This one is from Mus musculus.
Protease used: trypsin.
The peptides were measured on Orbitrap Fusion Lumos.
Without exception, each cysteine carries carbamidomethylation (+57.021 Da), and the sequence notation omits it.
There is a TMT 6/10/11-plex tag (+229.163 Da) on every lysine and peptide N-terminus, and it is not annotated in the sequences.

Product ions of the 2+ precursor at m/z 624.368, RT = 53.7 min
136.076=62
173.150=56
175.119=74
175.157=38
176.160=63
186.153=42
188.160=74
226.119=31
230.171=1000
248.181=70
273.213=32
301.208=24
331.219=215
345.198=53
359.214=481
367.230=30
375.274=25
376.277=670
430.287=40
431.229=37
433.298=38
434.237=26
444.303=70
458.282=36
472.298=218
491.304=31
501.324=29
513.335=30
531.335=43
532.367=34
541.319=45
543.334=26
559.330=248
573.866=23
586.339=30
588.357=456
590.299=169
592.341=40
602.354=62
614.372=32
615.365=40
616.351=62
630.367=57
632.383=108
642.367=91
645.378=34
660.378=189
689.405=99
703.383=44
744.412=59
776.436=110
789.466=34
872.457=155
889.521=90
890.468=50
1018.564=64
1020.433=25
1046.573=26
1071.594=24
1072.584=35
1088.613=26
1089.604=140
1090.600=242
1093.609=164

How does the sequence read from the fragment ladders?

In neutral form, the 2+ precursor at m/z 624.368 has a mass of 1246.721 Da.

From the C-terminus, the y series, with water plus one proton (19.018) as its origin:
y1 376.277: +357.259 = K(+229.16)
y2 491.304: +115.027 = D
y3 588.357: +97.053 = P
y4 689.405: +101.048 = T
y5 776.436: +87.031 = S
y6 889.521: +113.085 = L/I
Subtract the last y ion from the whole peptide (MH+): 358.21 = E with the terminal +229.16

b series, read from the N-terminus, beginning at a proton (1.007):
b1 359.214: +358.207 = E with the terminal +229.16
b2 472.298: +113.084 = L/I
b3 559.330: +87.032 = S
b4 660.378: +101.048 = T
b6 872.457: +212.079 = a gap that could be D + P
Delta (MH+ - H2O - last b): 357.26 = K(+229.16)

The matched peptide reads ELSTPDK and has a calculated mass of 1246.717 Da. The mass differences alone cannot distinguish L from I.

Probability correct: 99%
Peak labels:
| m/z | ion |
|---|---|
| 230.171 | intact tag |
| 331.219 | a1 |
| 359.214 | b1 |
| 376.277 | y1 |
| 444.303 | a2 |
| 472.298 | b2 |
| 491.304 | y2 |
| 531.335 | a3 |
| 541.319 | b3-H2O |
| 559.330 | b3 |
| 588.357 | y3 |
| 615.365 | precursor-H2O++ |
| 632.383 | a4 |
| 642.367 | b4-H2O |
| 660.378 | b4 |
| 689.405 | y4 |
| 776.436 | y5 |
| 872.457 | b6 |
| 889.521 | y6 |